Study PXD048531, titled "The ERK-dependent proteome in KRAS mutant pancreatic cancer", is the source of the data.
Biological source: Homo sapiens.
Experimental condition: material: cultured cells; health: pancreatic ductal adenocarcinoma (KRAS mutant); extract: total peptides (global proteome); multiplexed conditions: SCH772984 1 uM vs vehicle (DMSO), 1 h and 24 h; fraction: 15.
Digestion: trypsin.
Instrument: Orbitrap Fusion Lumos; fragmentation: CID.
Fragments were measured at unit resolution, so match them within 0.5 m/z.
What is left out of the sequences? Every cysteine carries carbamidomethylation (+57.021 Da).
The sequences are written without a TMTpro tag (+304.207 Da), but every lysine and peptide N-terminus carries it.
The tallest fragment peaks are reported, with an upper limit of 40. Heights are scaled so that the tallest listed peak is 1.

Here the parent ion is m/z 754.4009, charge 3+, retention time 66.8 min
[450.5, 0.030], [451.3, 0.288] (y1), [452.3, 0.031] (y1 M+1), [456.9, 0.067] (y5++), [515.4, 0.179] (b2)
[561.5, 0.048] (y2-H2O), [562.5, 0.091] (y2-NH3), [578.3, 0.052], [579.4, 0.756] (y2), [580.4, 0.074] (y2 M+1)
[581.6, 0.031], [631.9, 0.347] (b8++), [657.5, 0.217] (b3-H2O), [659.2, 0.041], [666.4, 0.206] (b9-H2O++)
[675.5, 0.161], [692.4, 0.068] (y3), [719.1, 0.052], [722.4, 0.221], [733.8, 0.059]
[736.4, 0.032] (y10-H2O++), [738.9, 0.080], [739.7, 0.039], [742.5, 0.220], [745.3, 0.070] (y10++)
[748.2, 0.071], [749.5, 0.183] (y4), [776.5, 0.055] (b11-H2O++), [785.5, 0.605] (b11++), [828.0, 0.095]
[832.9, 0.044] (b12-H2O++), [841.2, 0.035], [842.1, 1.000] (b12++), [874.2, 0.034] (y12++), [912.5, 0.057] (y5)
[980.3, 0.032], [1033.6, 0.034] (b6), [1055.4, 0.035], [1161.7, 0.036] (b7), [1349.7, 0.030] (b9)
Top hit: PICPTCQTSYGIQK (99%)
Mods: only the fixed ones
Formula: C86[13C]14H163N21[15N]4O29S2
Monoisotopic mass: 2260.1841 Da
Precursor mass error: -1.4 ppm
Intensity explained: 78%
Bond coverage: 10 of 13
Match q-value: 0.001
Protein: E3 ubiquitin-protein ligase DTX3L (DTX3L, Q8TDB6)
Location: 594-607
Organism: Homo sapiens
Observed mass: 2260.181 Da